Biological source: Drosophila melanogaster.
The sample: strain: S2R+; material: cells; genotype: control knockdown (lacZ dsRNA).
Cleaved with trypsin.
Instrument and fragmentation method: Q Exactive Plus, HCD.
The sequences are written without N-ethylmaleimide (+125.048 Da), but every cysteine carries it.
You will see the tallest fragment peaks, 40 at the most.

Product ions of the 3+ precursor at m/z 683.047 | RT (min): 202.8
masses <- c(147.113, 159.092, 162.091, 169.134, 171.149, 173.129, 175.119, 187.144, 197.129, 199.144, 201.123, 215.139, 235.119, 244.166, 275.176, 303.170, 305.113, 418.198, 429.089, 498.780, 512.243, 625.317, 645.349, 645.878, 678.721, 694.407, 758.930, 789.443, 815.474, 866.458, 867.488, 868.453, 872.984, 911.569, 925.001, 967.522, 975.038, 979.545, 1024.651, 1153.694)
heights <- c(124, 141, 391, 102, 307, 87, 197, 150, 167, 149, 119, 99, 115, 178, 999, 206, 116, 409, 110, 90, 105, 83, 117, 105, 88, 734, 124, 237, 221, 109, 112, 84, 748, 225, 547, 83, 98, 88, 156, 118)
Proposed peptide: VVDGVEEVLKLIQHGNAAR (very likely, 90%)
Modified residues: none | Elemental formula: C89H151N27O28 | Theoretical neutral mass: 2046.1222 Da | Share of listed intensity explained: 22% | Cleavages seen: 7 of 18 | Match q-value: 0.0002 | Protein match: Kinesin-like protein Klp10A (Klp10A, Q960Z0) | Species: Drosophila melanogaster
Matched peaks: a2 = 171.149 | y1 = 175.119 | b2 = 199.144 | y6 = 625.317 | y14^2+ = 789.443 | y8 = 866.458 | y16^2+ = 867.488 | y17^2+ = 925.001 | y9 = 979.545